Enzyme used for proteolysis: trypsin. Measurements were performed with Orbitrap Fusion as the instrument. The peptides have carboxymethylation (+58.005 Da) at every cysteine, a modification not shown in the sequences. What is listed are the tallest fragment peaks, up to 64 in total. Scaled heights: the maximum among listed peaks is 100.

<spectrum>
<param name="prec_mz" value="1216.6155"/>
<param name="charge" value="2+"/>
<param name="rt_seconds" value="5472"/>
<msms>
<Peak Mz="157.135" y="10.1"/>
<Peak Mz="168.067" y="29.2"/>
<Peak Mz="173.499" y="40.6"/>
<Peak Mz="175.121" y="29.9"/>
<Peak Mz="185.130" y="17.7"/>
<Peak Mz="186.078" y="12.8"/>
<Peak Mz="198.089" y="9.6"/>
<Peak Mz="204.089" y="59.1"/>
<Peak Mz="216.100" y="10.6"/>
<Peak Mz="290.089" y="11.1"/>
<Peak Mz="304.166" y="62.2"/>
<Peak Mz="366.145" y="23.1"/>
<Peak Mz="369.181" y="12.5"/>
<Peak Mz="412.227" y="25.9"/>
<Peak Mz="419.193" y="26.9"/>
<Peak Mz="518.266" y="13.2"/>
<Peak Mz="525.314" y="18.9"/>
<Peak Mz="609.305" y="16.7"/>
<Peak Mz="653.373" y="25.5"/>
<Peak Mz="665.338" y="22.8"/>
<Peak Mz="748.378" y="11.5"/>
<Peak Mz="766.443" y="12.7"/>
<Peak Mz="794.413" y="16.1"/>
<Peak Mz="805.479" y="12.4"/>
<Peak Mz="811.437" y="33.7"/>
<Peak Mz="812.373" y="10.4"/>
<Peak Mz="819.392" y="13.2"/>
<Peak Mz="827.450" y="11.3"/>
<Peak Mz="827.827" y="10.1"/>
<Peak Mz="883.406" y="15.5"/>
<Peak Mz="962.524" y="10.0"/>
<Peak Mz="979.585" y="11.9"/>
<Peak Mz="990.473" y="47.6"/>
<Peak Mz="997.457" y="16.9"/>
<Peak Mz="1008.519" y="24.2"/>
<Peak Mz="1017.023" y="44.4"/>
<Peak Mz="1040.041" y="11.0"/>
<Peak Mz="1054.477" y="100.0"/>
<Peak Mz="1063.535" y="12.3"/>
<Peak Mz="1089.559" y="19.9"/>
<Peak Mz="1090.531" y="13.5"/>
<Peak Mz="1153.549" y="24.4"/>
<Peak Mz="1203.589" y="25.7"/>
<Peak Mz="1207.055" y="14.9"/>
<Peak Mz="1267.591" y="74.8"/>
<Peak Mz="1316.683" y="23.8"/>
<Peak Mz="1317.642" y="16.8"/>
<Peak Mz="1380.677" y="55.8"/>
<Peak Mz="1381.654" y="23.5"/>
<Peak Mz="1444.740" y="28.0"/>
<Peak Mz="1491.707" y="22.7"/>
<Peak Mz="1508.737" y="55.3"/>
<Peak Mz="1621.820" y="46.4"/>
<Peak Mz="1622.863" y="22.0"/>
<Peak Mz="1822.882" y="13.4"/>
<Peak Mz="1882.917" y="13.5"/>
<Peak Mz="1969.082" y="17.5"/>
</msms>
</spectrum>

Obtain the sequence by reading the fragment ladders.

Precursor record: m/z 1216.6155 | charge 2+ | neutral mass 2431.216 Da.

Reading the y ions from the C-terminus, with water plus a proton (19.018) as the start:
y1 175.121: +156.103 = R
y2 304.166: +129.045 = E
y3 419.193: +115.027 = D
y4 518.266: +99.073 = V
y5 665.338: +147.072 = F
y6 812.373: +147.035 = M(+15.99)
y7 883.406: +71.033 = A
y8 997.457: +114.051 = N
y9 1054.477: +57.020 = G
y10 1153.549: +99.072 = V
y11 1267.591: +114.042 = N
y12 1380.677: +113.086 = L/I
y13 1508.737: +128.060 = Q
y14 1621.820: +113.083 = L/I
Delta mass, final y ion to intact peptide (MH+): 810.40 = a gap that this step does not resolve

b-ion ladder, read starting at the N-terminus, from a single proton (1.007):
b2 185.130: +184.123 = a gap, perhaps A + L/I
b? 811.437: +626.307 = a gap that this step does not resolve

From these steps alone: [184.123][626.307]LQLNVGNAM(+15.99)FVDER. Each L may be isoleucine.

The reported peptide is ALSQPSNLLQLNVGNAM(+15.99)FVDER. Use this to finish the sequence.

- AL: calculated 184.121, observed 184.123
- SQPSNL: calculated 626.302, observed 626.307
The whole peptide comes to 2431.217 Da, against 2431.216 measured.

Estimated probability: 99%
Peak annotations: 175.121 y1, 304.166 y2, 419.193 y3, 518.266 y4, 665.338 y5, 812.373 y6, 883.406 y7, 997.457 y8, 1054.477 y9, 1153.549 y10, 1267.591 y11, 1380.677 y12, 1508.737 y13, 1621.820 y14, 1017.023 y18 2+, 185.130 b2, 811.437 b8, 748.378 y6-CH4SO, 990.473 y9-CH4SO, 1203.589 y11-CH4SO, 1316.683 y12-CH4SO, 1444.740 y13-CH4SO, 1491.707 y13-NH3, 1008.519 y18-NH3 2+, 794.413 b8-NH3, 157.135 a2, 198.089 int(SQ-H2O), 216.100 int(SQ), 412.227 int(PSNL), 525.314 int(PSNLL), 653.373 int(PSNLLQ)